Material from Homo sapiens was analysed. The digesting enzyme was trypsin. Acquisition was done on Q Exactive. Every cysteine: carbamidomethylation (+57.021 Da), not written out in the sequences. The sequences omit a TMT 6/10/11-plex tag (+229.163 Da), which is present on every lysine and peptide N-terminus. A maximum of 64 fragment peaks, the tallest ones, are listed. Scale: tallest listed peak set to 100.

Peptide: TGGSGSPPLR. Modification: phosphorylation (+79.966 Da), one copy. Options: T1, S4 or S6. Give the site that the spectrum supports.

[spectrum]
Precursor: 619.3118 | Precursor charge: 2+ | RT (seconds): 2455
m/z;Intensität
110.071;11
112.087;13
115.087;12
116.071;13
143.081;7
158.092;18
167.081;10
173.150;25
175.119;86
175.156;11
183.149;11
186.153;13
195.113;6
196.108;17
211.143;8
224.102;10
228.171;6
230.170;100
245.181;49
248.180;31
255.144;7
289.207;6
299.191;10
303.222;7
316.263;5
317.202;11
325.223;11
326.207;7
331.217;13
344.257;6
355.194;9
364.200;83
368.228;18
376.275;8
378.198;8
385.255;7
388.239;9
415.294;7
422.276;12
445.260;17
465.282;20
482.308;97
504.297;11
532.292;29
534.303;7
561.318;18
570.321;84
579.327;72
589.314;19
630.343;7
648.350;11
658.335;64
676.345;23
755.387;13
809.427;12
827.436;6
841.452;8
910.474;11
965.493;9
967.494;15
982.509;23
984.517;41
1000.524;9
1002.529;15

The location is S6: TGGSGS[+79.9663]PPLR. Judged by b4 at 532.292 and b5 at 589.314, the fit is to S6 and not to S4. Modification at S6 explains b3 at 445.260, b4 at 532.292 and b5 at 589.314; modification at T1 does not.

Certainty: 99%
Peak identities: imm R-NH3 = 112.087, y1-NH3 = 158.092, y1 = 175.119, tag ion = 230.170, a1 = 303.222, b1 = 331.217, y3-NH3 = 368.228, y3 = 385.255, b2 = 388.239, b3 = 445.260, y4-NH3 = 465.282, y4 = 482.308, a4 = 504.297, b4 = 532.292, a5 = 561.318, precursor-H3PO4 2+ = 570.321, b5 = 589.314, b6-H3PO4 = 658.335, b7-H3PO4 = 755.387, y9-H3PO4 = 809.427